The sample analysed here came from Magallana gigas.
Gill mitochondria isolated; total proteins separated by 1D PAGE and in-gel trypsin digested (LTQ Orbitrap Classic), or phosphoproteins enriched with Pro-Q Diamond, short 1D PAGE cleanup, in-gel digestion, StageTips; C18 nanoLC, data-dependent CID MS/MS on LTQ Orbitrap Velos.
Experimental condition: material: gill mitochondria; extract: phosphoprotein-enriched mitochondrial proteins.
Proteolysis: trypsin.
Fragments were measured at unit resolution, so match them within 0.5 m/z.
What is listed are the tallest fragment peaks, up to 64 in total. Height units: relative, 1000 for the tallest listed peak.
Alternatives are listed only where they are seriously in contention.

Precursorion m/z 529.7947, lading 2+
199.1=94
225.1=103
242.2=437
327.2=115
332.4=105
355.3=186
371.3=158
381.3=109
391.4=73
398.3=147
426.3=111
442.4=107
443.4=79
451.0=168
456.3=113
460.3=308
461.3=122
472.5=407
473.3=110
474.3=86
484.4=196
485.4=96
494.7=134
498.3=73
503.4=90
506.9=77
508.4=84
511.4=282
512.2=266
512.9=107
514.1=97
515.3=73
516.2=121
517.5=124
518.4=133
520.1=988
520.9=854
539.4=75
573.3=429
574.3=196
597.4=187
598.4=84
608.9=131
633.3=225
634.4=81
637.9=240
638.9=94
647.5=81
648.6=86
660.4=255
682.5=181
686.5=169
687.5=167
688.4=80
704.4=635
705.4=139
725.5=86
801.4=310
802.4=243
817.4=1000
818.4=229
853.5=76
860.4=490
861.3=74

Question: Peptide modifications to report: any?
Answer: No, there is none to report.

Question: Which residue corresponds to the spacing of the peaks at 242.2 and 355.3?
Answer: Here the gap is 113.1, a match for leucine or isoleucine (L/I) with its residue mass of 113.1.

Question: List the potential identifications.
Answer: LQIAIEESR
Est. probability: 0.99
Alternatives: none close

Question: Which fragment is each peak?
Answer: 225.1 (b2-NH3); 242.2 (b2); 327.2 (a3); 355.3 (b3); 426.3 (b4); 520.1 (y4); 539.4 (b5); 633.3 (y5); 634.4 (y5 iso1); 704.4 (y6); 705.4 (y6 iso1); 817.4 (y7); 818.4 (y7 iso1)

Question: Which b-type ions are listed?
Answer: b2, b3, b4 and b5.